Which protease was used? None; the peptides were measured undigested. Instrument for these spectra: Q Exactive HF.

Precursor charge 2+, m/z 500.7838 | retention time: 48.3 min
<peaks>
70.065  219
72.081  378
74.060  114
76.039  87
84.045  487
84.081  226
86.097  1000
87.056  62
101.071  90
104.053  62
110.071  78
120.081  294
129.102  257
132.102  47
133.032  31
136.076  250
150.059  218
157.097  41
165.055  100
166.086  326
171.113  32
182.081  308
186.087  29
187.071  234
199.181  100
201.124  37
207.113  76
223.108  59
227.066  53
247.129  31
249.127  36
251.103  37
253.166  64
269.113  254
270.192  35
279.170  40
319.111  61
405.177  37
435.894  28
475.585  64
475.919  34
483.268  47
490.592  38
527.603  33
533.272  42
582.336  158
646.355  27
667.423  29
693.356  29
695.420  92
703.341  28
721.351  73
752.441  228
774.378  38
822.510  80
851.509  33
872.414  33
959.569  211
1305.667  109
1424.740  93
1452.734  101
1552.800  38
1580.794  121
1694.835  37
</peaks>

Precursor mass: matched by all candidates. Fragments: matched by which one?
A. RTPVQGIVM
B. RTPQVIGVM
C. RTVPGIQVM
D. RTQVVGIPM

Candidate B.

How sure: high
Peak labels:
* 70.065 = immonium P
* 72.081 = immonium V
* 74.060 = immonium T
* 84.045 = immonium Q-NH3
* 86.097 = immonium L/I
* 101.071 = immonium Q
* 104.053 = immonium M
* 150.059 = y1
* 249.127 = y2
* 483.268 = b4
* 582.336 = b5
* 646.355 = y6
* 667.423 = a6
* 695.420 = b6
* 752.441 = b7
* 851.509 = b8